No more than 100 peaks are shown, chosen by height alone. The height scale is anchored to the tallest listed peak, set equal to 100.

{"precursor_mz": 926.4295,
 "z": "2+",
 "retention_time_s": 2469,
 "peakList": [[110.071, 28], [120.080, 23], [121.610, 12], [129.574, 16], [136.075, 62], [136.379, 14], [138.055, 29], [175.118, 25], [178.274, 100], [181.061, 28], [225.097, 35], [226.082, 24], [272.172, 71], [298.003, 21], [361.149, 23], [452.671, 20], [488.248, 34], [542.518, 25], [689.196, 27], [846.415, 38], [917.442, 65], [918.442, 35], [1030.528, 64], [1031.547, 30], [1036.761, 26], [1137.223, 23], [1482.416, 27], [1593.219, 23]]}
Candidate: QNYSDDVLANMISEPR
ID confidence: 90%
Calculated mass: 1850.8469 Da
Mass error: -1.3 ppm
Backbone bonds with an ion: 6 of 15
Specificity: one end was not made by the enzyme
Order taken from the database: Q1-V7, N10-I12, S13-E14
Marked peaks:
m/z 175.118: y(1)+
m/z 272.172: y(2)+
m/z 488.248: y(4)+
m/z 846.415: y(7)+
m/z 917.442: y(8)+
m/z 1030.528: y(9)+
m/z 225.097: b(2)-H2O+
m/z 226.082: b(2)-NH3+
m/z 136.075: Imm-Y
m/z 918.442: y(8)+ isotope

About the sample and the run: Sample organism: Homo sapiens. Digest: trypsin. Spectra were acquired by HCD fragmentation; the instrument was Thermo Orbitrap Fusion Lumos Tribrid.